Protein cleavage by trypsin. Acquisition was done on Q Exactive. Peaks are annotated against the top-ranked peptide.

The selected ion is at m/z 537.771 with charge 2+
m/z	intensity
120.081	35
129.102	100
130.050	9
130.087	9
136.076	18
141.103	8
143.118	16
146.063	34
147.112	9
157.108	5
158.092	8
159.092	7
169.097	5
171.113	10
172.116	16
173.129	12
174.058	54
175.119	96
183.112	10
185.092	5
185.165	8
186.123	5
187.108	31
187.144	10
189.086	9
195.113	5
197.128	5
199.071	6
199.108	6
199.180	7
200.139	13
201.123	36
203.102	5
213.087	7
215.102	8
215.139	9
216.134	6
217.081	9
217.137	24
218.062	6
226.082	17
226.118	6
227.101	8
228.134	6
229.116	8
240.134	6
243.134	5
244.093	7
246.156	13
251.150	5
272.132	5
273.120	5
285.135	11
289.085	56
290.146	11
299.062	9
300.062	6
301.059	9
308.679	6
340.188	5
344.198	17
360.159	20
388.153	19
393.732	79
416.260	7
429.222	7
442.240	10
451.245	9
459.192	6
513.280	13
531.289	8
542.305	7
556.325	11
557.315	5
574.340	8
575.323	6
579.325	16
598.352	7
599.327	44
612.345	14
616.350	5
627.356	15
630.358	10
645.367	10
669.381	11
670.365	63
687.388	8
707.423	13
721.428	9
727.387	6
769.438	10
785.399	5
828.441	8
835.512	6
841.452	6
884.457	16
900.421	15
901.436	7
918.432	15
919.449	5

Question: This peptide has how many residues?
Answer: Peptide length = 9 residues.

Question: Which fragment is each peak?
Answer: VA-CO internal at 143.118 | a1 at 146.063 | y1-H2O at 157.108 | y1-NH3 at 158.092 | VA internal at 171.113 | b1 at 174.058 | y1 at 175.119 | DV-CO internal at 187.108 | DV internal at 215.102 | VAG internal at 228.134 | y2-H2O at 272.132 | y2-NH3 at 273.120 | b2 at 289.085 | y2 at 290.146 | y5^2+ at 308.679 | y6^2+ at 344.198 | a3 at 360.159 | b3 at 388.153 | y7^2+ at 393.732 | y3-NH3 at 429.222 | y8-H2O^2+ at 442.240 | y8^2+ at 451.245 | b4 at 459.192 | y4-NH3 at 542.305 | y5-NH3 at 599.327 | y5 at 616.350 | y6-H2O at 669.381 | y6-NH3 at 670.365 | y6 at 687.388 | y7-NH3 at 769.438 | b7 at 785.399 | y8-NH3 at 884.457 | b8 at 900.421

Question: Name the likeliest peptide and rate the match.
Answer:
- (ac)-MDVAGLRDR 99%

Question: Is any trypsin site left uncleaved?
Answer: 1 found, after R7.

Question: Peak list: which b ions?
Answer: b1, b2, b3, b4, b7 and b8.